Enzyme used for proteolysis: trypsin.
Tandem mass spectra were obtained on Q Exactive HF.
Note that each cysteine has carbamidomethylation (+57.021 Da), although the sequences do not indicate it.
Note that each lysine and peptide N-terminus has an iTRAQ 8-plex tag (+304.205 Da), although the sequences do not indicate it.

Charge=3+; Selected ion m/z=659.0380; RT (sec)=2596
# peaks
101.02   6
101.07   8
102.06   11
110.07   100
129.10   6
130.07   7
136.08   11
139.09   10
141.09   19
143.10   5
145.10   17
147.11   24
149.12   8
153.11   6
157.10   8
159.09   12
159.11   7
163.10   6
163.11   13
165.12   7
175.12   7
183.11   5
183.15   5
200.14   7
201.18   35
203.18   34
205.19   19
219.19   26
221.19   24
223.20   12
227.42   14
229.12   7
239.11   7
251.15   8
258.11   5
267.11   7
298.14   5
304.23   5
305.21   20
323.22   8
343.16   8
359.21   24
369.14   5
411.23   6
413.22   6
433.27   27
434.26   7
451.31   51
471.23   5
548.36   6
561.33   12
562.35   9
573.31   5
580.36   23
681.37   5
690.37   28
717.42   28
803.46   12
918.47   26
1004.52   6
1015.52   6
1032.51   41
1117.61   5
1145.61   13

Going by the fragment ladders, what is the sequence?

The neutral mass is 1974.092 Da for the 3+ precursor at m/z 659.0380.

y series, C-terminal residue first, counted from water plus a proton (19.018):
y1 451.31: +432.29 = K(+304.21)
y2 580.36: +129.05 = E
y3 717.42: +137.06 = H
From the final y ion to the full peptide (MH+): 1257.68 = residues left unassigned

b series (read from the N-terminus; start 1.007, a proton):
b1 433.27: +432.26 = Q with the terminal +304.21
b2 561.33: +128.06 = Q
b3 690.37: +129.04 = E
b4 803.46: +113.09 = L/I
b5 918.47: +115.01 = D
b6 1032.51: +114.04 = N
b7 1145.61: +113.10 = L/I

From b 1145.61, y 717.42 and the neutral mass: 113.08 = L/I

Match = QQELDNLLHEK, mass (calc.) = 1974.100 Da. Note that the steps do not separate L from I.

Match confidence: high, 99%
Fragment annotation:
* 451.31 = y1
* 580.36 = y2
* 717.42 = y3
* 359.21 = y3++
* 433.27 = b1
* 561.33 = b2
* 690.37 = b3
* 803.46 = b4
* 918.47 = b5
* 1032.51 = b6
* 1145.61 = b7
* 562.35 = y2-H2O
* 1004.52 = a6
* 1117.61 = a7
* 229.12 = int(LD)
* 258.11 = int(QE)
* 101.07 = Q immonium
* 102.06 = E immonium
* 110.07 = H immonium